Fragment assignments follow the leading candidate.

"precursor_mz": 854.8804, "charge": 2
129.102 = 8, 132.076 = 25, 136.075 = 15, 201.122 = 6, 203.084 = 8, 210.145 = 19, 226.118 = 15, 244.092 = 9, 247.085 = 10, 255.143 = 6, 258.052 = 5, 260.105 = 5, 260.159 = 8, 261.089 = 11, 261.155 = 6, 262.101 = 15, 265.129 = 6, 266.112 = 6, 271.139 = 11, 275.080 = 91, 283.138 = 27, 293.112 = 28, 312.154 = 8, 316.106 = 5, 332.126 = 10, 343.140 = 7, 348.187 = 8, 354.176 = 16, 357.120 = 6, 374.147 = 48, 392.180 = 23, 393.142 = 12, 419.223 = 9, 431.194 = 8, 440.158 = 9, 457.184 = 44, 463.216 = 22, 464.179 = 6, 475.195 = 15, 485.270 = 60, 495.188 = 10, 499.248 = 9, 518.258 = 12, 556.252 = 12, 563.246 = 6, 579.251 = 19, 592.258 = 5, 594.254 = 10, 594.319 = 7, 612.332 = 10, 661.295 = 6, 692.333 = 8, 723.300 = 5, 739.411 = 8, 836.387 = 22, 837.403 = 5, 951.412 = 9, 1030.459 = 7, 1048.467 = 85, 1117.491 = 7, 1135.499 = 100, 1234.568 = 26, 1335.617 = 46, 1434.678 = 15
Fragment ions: 129.102 is y1-H2O | 201.122 is int(VT) | 247.085 is a2 | 258.052 is b2-NH3 | 260.105 is int(C[+57.0215]V) | 261.155 is y3 | 275.080 is b2 | 348.187 is y4 | 357.120 is b3-NH3 | 374.147 is b3 | 419.223 is y5 | 457.184 is b4-H2O | 475.195 is b4 | 556.252 is b5-H2O | 579.251 is y6 | 661.295 is b6 | 692.333 is y7 | 836.387 is y9 | 951.412 is y10 | 1030.459 is y11-H2O | 1048.467 is y11 | 1117.491 is y12-H2O | 1135.499 is y12 | 1234.568 is y13 | 1335.617 is y14 | 1434.678 is y15
Suggested sequence: NC[+57.0215]VTVSPDGSLC[+57.0215]ASGGK (confident, 99%)
Modifications: carbamidomethylation on C2 and carbamidomethylation on C12; Formula: C67H113N21O27S2; Intensity explained: 57%; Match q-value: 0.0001; Protein: Small ribosomal subunit protein RACK1 (LOC116294139, A0A6P8HXZ7); Position in protein: 196-212

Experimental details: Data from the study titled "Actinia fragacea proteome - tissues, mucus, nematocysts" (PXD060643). The specimen is from Actinia fragacea. Experimental condition: extract: SDT buffer protein extract, trypsin digest. The protease used was trypsin. Spectra from Q Exactive HF, fragmentation method HCD.